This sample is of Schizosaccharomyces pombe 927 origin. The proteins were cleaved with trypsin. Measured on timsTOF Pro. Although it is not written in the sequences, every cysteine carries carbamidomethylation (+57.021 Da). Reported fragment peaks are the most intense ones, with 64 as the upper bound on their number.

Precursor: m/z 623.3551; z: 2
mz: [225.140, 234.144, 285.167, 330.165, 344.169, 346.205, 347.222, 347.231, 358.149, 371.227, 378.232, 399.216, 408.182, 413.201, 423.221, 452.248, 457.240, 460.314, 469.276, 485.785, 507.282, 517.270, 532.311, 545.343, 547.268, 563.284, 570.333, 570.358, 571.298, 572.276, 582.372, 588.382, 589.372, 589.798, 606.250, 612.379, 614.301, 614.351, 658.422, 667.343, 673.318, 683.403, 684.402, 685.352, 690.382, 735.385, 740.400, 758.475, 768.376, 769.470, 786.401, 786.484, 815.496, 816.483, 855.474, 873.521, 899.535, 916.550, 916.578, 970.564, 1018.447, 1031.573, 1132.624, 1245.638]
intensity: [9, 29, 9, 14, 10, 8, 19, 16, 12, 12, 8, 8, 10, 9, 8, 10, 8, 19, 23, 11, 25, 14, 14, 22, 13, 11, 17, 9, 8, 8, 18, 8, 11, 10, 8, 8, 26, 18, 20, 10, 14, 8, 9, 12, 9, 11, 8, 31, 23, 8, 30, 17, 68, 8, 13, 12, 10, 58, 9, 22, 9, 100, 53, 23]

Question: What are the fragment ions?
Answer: y2 234.144, y3 347.231, y4 460.314, y5 588.382, y7 758.475, y8 815.496, y9 916.550, y10 1031.573, y11 1132.624, b3 330.165, b8 786.401, y5-18 570.358, y7-17(2+) 371.227, y9-17 899.535, y10-18(2+) 507.282, b4-18 413.201, b8-18 768.376, p-18(2+) 614.351

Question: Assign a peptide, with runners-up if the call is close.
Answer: {"ITDTGGLQLISK": 0.99}

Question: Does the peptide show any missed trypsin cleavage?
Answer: No missed cleavages.

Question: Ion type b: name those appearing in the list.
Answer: b3 and b8.

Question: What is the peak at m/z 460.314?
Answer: m/z: 460.314 | Ion: y4 | Description: the last 4 residues (LISK), charge 1+

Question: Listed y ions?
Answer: y2, y3, y4, y5, y7, y8, y9, y10 and y11.